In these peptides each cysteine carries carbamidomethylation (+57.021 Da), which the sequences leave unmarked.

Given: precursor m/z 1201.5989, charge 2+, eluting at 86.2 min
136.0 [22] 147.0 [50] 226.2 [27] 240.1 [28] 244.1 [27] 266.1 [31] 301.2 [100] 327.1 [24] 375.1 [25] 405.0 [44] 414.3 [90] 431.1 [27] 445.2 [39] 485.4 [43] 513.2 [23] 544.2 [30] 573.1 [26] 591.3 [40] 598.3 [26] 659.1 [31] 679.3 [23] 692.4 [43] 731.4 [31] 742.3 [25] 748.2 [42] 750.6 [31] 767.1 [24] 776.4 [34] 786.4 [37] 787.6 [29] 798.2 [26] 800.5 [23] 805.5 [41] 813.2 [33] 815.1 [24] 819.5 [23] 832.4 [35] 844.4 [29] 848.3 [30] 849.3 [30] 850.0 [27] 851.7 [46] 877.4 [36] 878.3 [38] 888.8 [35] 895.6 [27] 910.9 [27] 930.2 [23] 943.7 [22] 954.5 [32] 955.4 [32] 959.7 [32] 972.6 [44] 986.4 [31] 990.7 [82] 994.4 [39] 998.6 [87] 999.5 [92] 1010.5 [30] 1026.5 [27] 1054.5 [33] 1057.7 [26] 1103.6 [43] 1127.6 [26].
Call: GKDECWTILTAEPDSTIALGPK, probability 0.99
Calculated mass: 2401.1835 Da | Explained intensity: 32% | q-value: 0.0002
Annotation: 147.0 y_1, 244.1 y_2, 414.3 y_4, 485.4 y_5, 598.3 y_6, 786.4 y_8, 998.6 y_10, 1127.6 y_11, 776.4 b_6, 877.4 b_7, 990.7 b_8, 1103.6 b_9, 226.2 y_2-H2O, 573.1 b_5-NH3, 301.2 y_3 or b_3

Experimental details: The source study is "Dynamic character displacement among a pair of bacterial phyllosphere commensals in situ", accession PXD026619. The study covers Rhizobium sp. Leaf68 and Sphingomonas sp. Leaf257. Cleavage enzyme: trypsin. Setup: Orbitrap Fusion, HCD. The fragment scans are low resolution (about ±0.5 m/z).